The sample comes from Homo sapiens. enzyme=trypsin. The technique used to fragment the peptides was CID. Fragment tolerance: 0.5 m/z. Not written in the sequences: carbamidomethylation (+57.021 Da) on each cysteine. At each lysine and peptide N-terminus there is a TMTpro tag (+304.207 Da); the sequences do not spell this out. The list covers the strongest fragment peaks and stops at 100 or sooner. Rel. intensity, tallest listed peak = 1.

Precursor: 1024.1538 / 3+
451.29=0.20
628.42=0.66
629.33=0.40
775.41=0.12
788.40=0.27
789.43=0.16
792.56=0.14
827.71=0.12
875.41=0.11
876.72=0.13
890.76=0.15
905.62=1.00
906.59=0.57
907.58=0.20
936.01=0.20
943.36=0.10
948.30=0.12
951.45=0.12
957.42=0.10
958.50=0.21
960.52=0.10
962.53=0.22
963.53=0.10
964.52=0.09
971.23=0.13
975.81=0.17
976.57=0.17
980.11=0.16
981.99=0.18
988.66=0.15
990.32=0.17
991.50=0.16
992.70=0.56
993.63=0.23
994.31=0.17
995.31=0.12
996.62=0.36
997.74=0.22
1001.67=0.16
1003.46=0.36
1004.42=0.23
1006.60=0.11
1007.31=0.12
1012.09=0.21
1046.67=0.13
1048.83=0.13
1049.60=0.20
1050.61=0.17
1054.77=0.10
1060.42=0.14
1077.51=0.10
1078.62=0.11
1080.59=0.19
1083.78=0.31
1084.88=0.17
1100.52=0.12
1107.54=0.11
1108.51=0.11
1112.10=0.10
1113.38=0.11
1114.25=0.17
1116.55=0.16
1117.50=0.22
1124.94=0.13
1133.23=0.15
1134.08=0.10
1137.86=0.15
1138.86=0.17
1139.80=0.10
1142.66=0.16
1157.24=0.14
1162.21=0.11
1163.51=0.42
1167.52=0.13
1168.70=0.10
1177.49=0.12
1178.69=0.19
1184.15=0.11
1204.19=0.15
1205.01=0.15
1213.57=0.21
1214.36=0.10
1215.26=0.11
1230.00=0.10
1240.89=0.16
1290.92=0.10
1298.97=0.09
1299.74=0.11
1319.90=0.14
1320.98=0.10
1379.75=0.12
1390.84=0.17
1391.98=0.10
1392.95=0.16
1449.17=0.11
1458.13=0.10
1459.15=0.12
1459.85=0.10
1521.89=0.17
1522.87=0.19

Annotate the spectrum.
905.62,b(6)+
628.42,y(5)+
906.59,b(6)+ iso1
992.70,b(7)+
1083.78,y(21)++
788.40,y(6)+
993.63,b(7)+ iso1
962.53,y(8)+
1049.60,y(9)+
1522.87,b(12)+ iso1
1521.89,b(12)+
1390.84,b(11)+
1050.61,y(9)+ iso1
789.43,y(6)+ iso1
890.76,b(15)++
792.56,b(5)+
876.72,y(17)++
775.41,y(15)++
875.41,y(7)+
1391.98,b(11)+ iso1
963.53,y(8)+ iso1

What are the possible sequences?
GMEGLISPTEAMGNSNGASSSCPGWLR
Confidence in the match: 0.99
Not ruled out: none

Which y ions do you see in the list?
y5, y6, y7, y8, y9, y15, y17 and y21.

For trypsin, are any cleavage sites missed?
None were missed.